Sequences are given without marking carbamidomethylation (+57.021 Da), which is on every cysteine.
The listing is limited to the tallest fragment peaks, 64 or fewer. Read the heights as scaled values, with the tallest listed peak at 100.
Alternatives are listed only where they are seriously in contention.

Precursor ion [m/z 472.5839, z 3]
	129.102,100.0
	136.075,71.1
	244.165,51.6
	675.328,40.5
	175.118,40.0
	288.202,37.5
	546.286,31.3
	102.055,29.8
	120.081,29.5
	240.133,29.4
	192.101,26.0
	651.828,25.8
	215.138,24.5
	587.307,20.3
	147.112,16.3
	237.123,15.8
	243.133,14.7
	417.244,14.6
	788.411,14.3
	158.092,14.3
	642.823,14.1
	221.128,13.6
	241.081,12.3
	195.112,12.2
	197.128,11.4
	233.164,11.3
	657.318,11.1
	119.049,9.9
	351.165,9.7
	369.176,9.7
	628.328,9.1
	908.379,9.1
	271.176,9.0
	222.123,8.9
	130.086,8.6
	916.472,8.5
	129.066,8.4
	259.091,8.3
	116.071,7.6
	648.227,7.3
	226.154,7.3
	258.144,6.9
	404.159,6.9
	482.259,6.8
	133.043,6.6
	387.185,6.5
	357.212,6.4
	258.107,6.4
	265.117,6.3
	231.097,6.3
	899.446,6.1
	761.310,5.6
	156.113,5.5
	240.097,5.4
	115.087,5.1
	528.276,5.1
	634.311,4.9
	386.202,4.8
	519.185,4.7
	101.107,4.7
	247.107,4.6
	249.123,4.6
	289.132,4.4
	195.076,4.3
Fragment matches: y1 +R (175.12), y2 +L (288.20), y3 +E (417.24), y4 +E (546.29), y5 +E (675.33), y6 +I (788.41), y7 +Q (916.47), y9 2+ +KE (587.31), y10 2+ +E (651.83), b2 +IE (243.13), b5 +KEQ (628.33), y1-NH3 (158.09), y2-NH3 (271.18), y4-H2O (528.28), y5-H2O (657.32), y7-NH3 (899.45), y10-H2O 2+ (642.82), b4-H2O (482.26), a2 (215.14), internal-EKE-H2O (369.18), internal-KEQ (386.20), internal-EKE (387.19), imm K (101.11), imm E (102.06)
Call: IEKEQIEEELR (0.99)
PTMs: none
Formula: C60H102N16O23
Precursor mass error: -0.4 ppm
Explained intensity: 41%
Precursor neutral mass: 1414.730 Da
Residues the ladder does not order: K3-E4

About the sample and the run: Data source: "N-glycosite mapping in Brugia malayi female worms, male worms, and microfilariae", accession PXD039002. The sample was prepared from Brugia malayi. Experimental condition: material: whole worms; time: adult male; treatment: PNGase F deglycosylation in 18O water; extract: total tryptic peptides (no enrichment). The protease here was trypsin. Spectra were acquired on Q Exactive.